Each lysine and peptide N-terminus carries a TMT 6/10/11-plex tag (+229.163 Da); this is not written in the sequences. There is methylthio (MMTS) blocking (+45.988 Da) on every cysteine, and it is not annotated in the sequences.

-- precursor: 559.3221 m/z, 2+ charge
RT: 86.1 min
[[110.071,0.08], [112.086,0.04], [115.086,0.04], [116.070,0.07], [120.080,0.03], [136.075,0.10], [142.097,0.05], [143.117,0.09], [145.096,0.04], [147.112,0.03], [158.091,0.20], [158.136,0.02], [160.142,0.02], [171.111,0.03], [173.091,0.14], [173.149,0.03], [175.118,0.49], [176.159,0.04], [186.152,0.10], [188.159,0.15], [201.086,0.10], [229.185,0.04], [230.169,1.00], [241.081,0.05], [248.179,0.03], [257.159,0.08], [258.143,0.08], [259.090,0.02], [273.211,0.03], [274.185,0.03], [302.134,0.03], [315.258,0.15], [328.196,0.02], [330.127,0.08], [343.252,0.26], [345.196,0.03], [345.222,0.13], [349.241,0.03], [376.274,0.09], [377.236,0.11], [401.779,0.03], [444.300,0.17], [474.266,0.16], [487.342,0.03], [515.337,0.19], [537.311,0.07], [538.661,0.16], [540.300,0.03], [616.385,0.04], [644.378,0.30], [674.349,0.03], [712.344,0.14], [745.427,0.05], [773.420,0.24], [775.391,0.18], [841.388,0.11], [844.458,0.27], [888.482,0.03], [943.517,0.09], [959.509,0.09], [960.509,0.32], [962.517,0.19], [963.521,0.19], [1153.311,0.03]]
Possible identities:
- LTAEEAVR [99%]
Share of listed intensity explained: 65%
Organism: Rattus norvegicus
Order not fixed by the main ion series: none
Peak labels:
[[110.071,0.08] <?>, [112.086,0.04] <imm(R-17)>, [115.086,0.04] <?>, [116.070,0.07] <?>, [120.080,0.03] <?>, [136.075,0.10] <?>, [142.097,0.05] <?>, [143.117,0.09] <internal-AV-28>, [145.096,0.04] <internal-TA-28>, [147.112,0.03] <?>, [158.091,0.20] <y1-17>, [158.136,0.02] <?>, [160.142,0.02] <?>, [171.111,0.03] <internal-AV>, [173.091,0.14] <internal-TA>, [173.149,0.03] <?>, [175.118,0.49] <y1>, [176.159,0.04] <?>, [186.152,0.10] <?>, [188.159,0.15] <?>, [201.086,0.10] <internal-AE>, [229.185,0.04] <?>, [230.169,1.00] <intact tag>, [241.081,0.05] <internal-EE-18>, [248.179,0.03] <?>, [257.159,0.08] <y2-17>, [258.143,0.08] <?>, [259.090,0.02] <internal-EE>, [273.211,0.03] <?>, [274.185,0.03] <y2>, [302.134,0.03] <internal-TAE>, [315.258,0.15] <a1>, [328.196,0.02] <y3-17>, [330.127,0.08] <internal-AEE>, [343.252,0.26] <b1>, [345.196,0.03] <?>, [345.222,0.13] <y3>, [349.241,0.03] <?>, [376.274,0.09] <?>, [377.236,0.11] <?>, [401.779,0.03] <?>, [444.300,0.17] <b2>, [474.266,0.16] <y4>, [487.342,0.03] <a3>, [515.337,0.19] <b3>, [537.311,0.07] <?>, [538.661,0.16] <?>, [540.300,0.03] <?>, [616.385,0.04] <a4>, [644.378,0.30] <b4>, [674.349,0.03] <y6>, [712.344,0.14] <?>, [745.427,0.05] <a5>, [773.420,0.24] <b5>, [775.391,0.18] <y7>, [841.388,0.11] <?>, [844.458,0.27] <b6>, [888.482,0.03] <?>, [943.517,0.09] <b7>, [959.509,0.09] <?>, [960.509,0.32] <?>, [962.517,0.19] <?>, [963.521,0.19] <?>, [1153.311,0.03] <?>]

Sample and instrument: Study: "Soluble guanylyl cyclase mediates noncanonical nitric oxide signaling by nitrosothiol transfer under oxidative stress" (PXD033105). Species listed for the study: Mus musculus and Rattus norvegicus. Proteolytic enzyme: trypsin. Measured on Q Exactive HF.